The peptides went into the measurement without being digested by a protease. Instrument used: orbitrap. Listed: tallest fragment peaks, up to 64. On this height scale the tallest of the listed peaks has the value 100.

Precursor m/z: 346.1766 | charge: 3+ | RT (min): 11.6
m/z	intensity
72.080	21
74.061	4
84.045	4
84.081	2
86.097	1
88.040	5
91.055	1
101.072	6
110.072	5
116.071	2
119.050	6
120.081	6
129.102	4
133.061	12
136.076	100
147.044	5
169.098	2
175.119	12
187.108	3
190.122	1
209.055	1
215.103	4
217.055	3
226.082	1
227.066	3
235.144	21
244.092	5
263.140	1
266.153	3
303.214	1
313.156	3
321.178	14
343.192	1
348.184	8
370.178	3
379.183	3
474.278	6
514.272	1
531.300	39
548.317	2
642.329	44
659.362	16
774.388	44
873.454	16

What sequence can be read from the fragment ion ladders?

Neutral precursor mass: 1035.508 Da, from m/z 346.1766 at charge 3+.

y series read C-terminus first; origin at water plus a proton (19.018):
y1 175.119: +156.101 = R
y2 303.214: +128.095 = K
y4 474.278: +171.064 = possibly G + N
y5 531.300: +57.022 = G
y6 659.362: +128.062 = Q
y7 774.388: +115.026 = D
y8 873.454: +99.066 = V
End of the y ladder to MH+: 163.06 = Y

Putting the steps together: YVDQG<gap 171.064>KR. This is not a full sequence.

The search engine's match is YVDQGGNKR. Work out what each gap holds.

GN weighs 171.064, for the gap of 171.064.
The whole peptide comes to 1035.510 Da, against 1035.508 measured.

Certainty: firm, 99%
Labelled peaks: 136.076 -> Y immonium | 642.329 -> y6-NH3 | 774.388 -> y7 | 531.300 -> y5 | 235.144 -> a2 | 72.080 -> V immonium | 659.362 -> y6 | 873.454 -> y8 | 175.119 -> y1 | 101.072 -> Q immonium | 474.278 -> y4 | 244.092 -> internal-DQ | 88.040 -> D immonium | 84.045 -> Q-NH3 immonium | 215.103 -> internal-VD | 379.183 -> y7-NH3^2+ | 266.153 -> y5^2+ | 187.108 -> internal-VD-CO | 84.081 -> K-NH3 immonium | 514.272 -> y5-NH3 | 303.214 -> y2 | 263.140 -> b2